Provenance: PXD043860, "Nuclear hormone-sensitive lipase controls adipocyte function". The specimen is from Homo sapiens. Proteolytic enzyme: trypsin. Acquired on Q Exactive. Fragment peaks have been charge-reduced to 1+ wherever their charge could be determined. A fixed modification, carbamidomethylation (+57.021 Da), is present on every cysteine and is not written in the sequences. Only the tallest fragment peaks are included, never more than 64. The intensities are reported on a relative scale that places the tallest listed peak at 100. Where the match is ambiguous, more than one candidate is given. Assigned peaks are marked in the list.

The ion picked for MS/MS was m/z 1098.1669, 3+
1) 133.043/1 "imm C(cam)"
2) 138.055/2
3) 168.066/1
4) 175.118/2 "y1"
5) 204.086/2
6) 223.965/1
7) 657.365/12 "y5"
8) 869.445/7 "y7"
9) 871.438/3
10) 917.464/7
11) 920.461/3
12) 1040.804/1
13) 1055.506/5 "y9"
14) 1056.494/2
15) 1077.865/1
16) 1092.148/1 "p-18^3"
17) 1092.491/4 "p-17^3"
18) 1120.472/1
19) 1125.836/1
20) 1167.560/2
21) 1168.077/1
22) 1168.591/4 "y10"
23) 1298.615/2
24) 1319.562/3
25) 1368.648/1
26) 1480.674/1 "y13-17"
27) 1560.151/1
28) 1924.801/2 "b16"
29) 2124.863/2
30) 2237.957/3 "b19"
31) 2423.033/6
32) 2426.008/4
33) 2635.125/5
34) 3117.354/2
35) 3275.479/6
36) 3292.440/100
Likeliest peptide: SSCSFETCPRPTEKQEAELGEPDPEQKR - 60%